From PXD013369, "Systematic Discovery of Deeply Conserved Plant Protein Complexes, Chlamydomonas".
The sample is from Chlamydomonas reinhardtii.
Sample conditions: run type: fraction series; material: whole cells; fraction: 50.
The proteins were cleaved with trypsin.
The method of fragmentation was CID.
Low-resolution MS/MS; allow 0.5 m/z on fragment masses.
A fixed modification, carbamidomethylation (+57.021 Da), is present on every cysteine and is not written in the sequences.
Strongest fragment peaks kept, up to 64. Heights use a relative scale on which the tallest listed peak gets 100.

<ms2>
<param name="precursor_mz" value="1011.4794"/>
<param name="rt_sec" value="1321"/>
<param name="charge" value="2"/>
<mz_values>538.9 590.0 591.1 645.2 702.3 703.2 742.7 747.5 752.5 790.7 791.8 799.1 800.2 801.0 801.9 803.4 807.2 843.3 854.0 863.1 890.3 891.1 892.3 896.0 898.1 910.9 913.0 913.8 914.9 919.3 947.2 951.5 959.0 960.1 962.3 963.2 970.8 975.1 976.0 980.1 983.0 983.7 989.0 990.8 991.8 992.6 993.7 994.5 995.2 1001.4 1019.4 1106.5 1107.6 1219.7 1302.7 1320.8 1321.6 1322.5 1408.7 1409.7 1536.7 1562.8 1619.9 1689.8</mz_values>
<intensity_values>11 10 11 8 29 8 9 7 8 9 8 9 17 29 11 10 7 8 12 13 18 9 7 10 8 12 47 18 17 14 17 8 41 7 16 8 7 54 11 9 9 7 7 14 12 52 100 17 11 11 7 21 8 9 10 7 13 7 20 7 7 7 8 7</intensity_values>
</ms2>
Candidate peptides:
* ALLSTQSSQSESTGGGAGGGGGR | 99%
PTMs: none | Calculated mass: 2020.9410 Da | Share of listed intensity explained: 25% | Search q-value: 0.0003 | Neutral mass: 2020.944 Da
Assigned peaks:
* 645.2 = y9+
* 702.3 = y10+
* 803.4 = y11+
* 890.3 = y12+
* 1019.4 = y13+
* 1106.5 = y14+
* 1321.6 = y16+
* 1408.7 = y17+
* 1536.7 = y18+
* 863.1 = y20++
* 1219.7 = b12+
* 1320.8 = b13+
* 1562.8 = b17+
* 1001.4 = y13-H2O+
* 854.0 = y20-H2O++
* 1302.7 = b13-H2O+
* 703.2 = y10+ iso1
* 1107.6 = y14+ iso1
* 1322.5 = y16+ iso1
* 1409.7 = y17+ iso1